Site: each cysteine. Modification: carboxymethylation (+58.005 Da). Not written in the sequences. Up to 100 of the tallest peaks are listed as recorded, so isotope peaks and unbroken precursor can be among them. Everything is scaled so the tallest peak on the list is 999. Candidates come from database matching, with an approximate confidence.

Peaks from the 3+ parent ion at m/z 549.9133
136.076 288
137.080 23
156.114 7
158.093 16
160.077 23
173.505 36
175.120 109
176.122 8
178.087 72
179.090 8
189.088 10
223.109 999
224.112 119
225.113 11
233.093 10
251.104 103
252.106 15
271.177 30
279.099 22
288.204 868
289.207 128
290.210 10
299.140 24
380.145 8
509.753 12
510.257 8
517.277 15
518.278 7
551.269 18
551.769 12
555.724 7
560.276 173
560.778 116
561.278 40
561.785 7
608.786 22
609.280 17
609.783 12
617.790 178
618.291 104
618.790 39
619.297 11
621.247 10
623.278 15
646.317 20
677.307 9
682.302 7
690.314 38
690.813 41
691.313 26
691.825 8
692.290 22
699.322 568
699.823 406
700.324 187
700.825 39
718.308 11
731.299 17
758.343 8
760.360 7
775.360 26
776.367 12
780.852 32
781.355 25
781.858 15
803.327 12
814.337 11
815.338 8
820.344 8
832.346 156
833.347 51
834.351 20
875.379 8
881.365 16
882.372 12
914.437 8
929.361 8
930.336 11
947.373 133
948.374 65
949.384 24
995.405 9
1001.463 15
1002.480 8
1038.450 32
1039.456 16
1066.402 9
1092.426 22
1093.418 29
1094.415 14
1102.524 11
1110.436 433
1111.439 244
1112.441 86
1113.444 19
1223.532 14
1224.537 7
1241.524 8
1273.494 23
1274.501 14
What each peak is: 175.120 [y1 +R] | 288.204 [y2 +I] | 517.277 [y4 +ND] | 646.317 [y5 +E] | 775.360 [y6 +E] | 509.753 [y8²⁺ +SR] | 560.276 [y9²⁺ +T] | 617.790 [y10²⁺ +D] | 699.322 [y11²⁺ +Y] | 780.852 [y12²⁺ +Y] | 251.104 [b2 +SY] | 158.093 [y1-NH3] | 271.177 [y2-NH3] | 758.343 [y6-NH3] | 914.437 [y7-NH3] | 1001.463 [y8-NH3] | 1102.524 [y9-NH3] | 608.786 [y10-H2O²⁺] | 690.314 [y11-H2O²⁺] | 690.813 [y11-NH3²⁺] | 233.093 [b2-H2O] | 223.109 [a2] | 189.088 [TS internal] | 279.099 [YD internal] | 380.145 [YDT internal] | 136.076 [immonium Y] | 137.080 [immonium Y isotope] | 176.122 [y1 isotope] | 224.112 [a2 isotope] | 225.113 [a2 2nd isotope] | 252.106 [b2 isotope] | 289.207 [y2 isotope] | 290.210 [y2 2nd isotope] | 510.257 [y8²⁺ isotope] | 518.278 [y4 isotope] | 560.778 [y9²⁺ isotope] | 561.278 [y9²⁺ 2nd isotope] | 561.785 [y9²⁺ 3rd isotope] | 618.291 [y10²⁺ isotope] | 618.790 [y10²⁺ 2nd isotope] | 619.297 [y10²⁺ 3rd isotope] | 691.313 [y11-NH3²⁺ isotope] | 699.823 [y11²⁺ isotope] | 700.324 [y11²⁺ 2nd isotope] | 700.825 [y11²⁺ 3rd isotope] | 776.367 [y6 isotope] | 781.355 [y12²⁺ isotope] | 781.858 [y12²⁺ 2nd isotope]
Peptide call: SYYDTSREENDIR (confidence 0.99)
Mods: none
Elemental formula: C68H102N20O28
Precursor error: +0.5 ppm
Intensity explained: 73%
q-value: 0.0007
Neutral mass: 1646.718 Da

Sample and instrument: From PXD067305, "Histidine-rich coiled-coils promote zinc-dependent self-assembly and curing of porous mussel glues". Species sampled: Mytilus edulis. Digest: trypsin. The mass spectrometer used for acquisition was Orbitrap Fusion.